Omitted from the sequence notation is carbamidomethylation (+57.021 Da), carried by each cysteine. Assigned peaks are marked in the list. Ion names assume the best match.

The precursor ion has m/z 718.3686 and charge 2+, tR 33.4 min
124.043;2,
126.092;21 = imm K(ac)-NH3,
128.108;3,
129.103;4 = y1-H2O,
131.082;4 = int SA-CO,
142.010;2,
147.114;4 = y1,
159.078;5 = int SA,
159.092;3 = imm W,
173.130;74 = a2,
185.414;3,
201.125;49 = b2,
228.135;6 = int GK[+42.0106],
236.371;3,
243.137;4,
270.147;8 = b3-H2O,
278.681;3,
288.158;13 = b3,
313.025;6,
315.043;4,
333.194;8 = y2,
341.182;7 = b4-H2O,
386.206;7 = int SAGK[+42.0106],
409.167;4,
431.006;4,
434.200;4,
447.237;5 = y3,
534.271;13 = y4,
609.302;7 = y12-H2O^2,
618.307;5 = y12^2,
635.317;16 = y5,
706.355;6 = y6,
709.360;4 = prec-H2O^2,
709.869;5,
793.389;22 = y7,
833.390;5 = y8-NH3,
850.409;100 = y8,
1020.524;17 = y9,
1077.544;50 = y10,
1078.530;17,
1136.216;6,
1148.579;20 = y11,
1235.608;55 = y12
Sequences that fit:
* TVSAGK[+42.0106]GSATSNWK: confident
Molecular formula: C61H98N18O22
Calculated mass: 1434.7103 Da
Bonds covered: 12 of 13
Organism: Homo sapiens
Neutral mass: 1434.723 Da
Stretches of unproven order: T1-V2

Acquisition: The specimen is from Homo sapiens. Protease used: trypsin. Fragmentation by HCD.